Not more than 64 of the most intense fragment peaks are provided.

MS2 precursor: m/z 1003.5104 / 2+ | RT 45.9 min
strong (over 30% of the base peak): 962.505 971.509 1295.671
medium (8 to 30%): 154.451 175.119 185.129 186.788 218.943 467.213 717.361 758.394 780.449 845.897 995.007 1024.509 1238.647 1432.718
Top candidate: IAIEM[Oxidation]HGTLEDQLNHLR (0.90)
Mods: oxidation on M5 | Molecular formula: C85H140N26O28S | Monoisotopic mass: 2005.0051 Da | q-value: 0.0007 | Observed mass: 2005.006 Da | Order taken from the database: I1-A2, I3-M5, T8-L9, E10-D11, Q12-L16
Identified fragments:
y1: 175.119
y6: 780.449
y8: 1024.509
y10: 1238.647
y11: 1295.671
y12: 1432.718
b2: 185.129
y14-H2O++: 845.897
precursor-CH4SO++: 971.509
precursor-NH3++: 995.007

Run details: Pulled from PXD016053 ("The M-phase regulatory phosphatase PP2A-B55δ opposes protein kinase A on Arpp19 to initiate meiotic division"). The sample originates from Xenopus laevis. Peptides were generated by digestion with trypsin. The peptides were measured on Q Exactive Plus.